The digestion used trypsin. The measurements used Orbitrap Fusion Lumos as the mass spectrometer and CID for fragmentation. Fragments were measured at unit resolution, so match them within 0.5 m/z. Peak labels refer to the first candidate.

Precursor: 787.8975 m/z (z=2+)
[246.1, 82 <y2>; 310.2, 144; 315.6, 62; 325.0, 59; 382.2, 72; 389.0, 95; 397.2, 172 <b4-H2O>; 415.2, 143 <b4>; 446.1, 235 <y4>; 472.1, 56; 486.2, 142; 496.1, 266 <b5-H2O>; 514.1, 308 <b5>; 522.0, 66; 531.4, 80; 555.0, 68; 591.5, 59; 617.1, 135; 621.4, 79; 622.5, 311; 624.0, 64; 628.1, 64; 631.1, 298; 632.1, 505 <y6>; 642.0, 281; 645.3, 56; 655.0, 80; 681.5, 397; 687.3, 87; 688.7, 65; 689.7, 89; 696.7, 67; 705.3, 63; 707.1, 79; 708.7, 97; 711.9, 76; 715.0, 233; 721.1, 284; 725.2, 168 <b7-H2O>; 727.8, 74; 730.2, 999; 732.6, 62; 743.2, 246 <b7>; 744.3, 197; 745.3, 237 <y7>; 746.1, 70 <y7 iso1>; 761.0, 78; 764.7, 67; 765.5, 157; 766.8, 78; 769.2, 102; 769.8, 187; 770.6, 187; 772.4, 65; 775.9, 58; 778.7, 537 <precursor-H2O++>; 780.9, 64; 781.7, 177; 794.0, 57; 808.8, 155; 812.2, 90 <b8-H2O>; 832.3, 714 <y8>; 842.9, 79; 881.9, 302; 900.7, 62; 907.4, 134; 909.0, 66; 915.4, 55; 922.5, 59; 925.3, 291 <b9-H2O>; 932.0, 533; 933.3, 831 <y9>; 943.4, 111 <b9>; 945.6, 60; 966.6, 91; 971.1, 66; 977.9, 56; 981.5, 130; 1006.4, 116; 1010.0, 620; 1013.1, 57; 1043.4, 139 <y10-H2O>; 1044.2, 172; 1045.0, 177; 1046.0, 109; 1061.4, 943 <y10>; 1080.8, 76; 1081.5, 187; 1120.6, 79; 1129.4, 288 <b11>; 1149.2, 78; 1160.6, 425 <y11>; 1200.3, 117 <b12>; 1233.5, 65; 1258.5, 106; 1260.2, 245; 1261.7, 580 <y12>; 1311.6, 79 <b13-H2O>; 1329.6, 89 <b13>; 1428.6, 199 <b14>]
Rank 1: SPETVQTSLGEAEVK
Estimated probability: 0.99
Modified residues: none
Formula: C66H111N17O27
Calculated mass: 1573.7835 Da
Mass error: -2.0 ppm
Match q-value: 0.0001
Residues the ladder does not order: S1-E3, G10-E11